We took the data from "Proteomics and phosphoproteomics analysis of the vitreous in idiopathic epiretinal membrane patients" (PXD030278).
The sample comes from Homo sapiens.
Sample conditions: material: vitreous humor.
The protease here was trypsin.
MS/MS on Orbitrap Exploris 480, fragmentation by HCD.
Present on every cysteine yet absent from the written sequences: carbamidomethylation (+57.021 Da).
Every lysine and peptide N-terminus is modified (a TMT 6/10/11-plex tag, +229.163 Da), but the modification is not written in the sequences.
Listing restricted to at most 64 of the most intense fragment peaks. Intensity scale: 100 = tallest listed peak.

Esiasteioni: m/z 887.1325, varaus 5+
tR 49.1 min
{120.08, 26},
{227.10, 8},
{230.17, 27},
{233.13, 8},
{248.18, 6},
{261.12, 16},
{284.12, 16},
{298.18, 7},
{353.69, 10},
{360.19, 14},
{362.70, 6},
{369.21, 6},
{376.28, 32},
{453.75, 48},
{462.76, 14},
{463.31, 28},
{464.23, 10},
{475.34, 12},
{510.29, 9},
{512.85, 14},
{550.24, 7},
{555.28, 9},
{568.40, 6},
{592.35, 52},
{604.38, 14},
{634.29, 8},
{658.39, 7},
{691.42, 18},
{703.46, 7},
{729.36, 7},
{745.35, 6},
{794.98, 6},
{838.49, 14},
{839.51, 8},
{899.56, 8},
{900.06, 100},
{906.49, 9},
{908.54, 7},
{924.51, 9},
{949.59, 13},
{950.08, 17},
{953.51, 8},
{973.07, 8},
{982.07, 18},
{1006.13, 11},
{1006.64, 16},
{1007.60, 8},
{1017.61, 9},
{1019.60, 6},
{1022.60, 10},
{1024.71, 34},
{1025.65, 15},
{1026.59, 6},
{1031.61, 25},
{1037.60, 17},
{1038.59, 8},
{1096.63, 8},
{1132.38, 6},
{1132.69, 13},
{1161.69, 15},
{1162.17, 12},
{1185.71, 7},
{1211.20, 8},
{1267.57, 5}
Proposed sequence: HQQTVTIPPKSSLSVPYVIVPLKTGLQEVEVK (probable)
Chemical formula: C193[13C]16H348N44[15N]4O55; Calculated mass: 4430.6328 Da; Matched intensity: 57%; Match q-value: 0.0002; Protein: Complement C3 (C3, P01024); Species: Homo sapiens; Observed mass: 4430.626 Da; Residues whose order the peaks leave open: H1-T4, V5-T6, P8-K10, S12-S14, P16-Y17, P21-E28
Ion assignments:
230.17	cleaved tag
233.13	internal-PY-CO
261.12	internal-PY
353.69	b_4-H2O^2+
360.19	internal-VPY
362.70	b_4^2+
376.28	y_1
453.75	b_6-H2O^2+
462.76	b_6^2+
475.34	y_2
510.29	b_7-H2O^2+
568.40	internal-PLK
604.38	y_3
703.46	y_4
794.98	b_10^2+
838.49	b_11^2+
900.06	y_12^2+
906.49	b_6-H2O
924.51	b_6
949.59	y_13^2+
950.08	y_13^2+ M+1
973.07	b_14-H2O^2+
982.07	b_14^2+
1006.13	y_14^2+
1006.64	y_14^2+ M+1
1019.60	b_7-H2O
1022.60	b_15-H2O^2+
1031.61	b_15^2+
1037.60	b_7
1161.69	b_17^2+
1185.71	y_17^2+
1211.20	b_18^2+